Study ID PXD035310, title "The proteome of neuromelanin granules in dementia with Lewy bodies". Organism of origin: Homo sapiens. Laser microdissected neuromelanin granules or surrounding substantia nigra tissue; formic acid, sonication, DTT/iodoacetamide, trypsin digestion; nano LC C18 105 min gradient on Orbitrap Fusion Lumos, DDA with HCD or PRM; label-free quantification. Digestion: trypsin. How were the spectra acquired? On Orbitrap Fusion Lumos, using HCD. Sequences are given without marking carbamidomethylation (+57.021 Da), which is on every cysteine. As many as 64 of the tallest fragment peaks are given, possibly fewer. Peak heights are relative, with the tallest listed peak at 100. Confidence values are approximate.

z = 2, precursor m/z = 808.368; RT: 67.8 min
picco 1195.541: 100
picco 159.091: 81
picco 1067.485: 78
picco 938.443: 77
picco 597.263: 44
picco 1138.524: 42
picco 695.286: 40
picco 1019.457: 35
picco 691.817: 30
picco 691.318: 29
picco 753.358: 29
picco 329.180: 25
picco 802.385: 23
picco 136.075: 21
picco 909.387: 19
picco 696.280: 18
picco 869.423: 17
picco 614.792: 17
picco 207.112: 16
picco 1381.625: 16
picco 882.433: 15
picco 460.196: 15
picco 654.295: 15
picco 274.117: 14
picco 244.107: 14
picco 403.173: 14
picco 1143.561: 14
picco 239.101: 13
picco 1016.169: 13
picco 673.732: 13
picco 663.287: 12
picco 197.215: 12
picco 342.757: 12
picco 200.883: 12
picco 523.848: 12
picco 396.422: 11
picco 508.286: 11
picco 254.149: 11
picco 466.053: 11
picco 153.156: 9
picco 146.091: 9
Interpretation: FSWGAEGQRPGFGYG (high, 99%)
Modified residues: none; Elemental formula: C75H98N20O21; Intensity explained: 65%; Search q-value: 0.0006; Protein match: Myelin basic protein (MBP, P02686); Species: Homo sapiens; Termini: one end was not made by the enzyme; Order not fixed by the main ion series: F1-S2, G7-Q8, P10-G13, Y14-G15
Peak identities:
picco 1195.541: 100 "y_12"
picco 159.091: 81 "imm W"
picco 1067.485: 78 "y_10"
picco 938.443: 77 "y_9"
picco 597.263: 44 "y_6"
picco 1138.524: 42 "y_11"
picco 695.286: 40 "?"
picco 1019.457: 35 "b_9"
picco 691.817: 30 "y_13++ iso1"
picco 691.318: 29 "y_13++"
picco 753.358: 29 "y_7"
picco 329.180: 25 "?"
picco 802.385: 23 "?"
picco 136.075: 21 "imm Y"
picco 909.387: 19 "?"
picco 696.280: 18 "?"
picco 869.423: 17 "?"
picco 614.792: 17 "?"
picco 207.112: 16 "a_2"
picco 1381.625: 16 "y_13"
picco 882.433: 15 "?"
picco 460.196: 15 "b_4-H2O"
picco 654.295: 15 "?"
picco 274.117: 14 "internal SW"
picco 244.107: 14 "internal WG"
picco 403.173: 14 "b_3-H2O"
picco 1143.561: 14 "?"
picco 239.101: 13 "y_2"
picco 1016.169: 13 "?"
picco 673.732: 13 "?"
picco 663.287: 12 "?"
picco 197.215: 12 "?"
picco 342.757: 12 "?"
picco 200.883: 12 "?"
picco 523.848: 12 "?"
picco 396.422: 11 "?"
picco 508.286: 11 "?"
picco 254.149: 11 "?"
picco 466.053: 11 "?"
picco 153.156: 9 "?"
picco 146.091: 9 "?"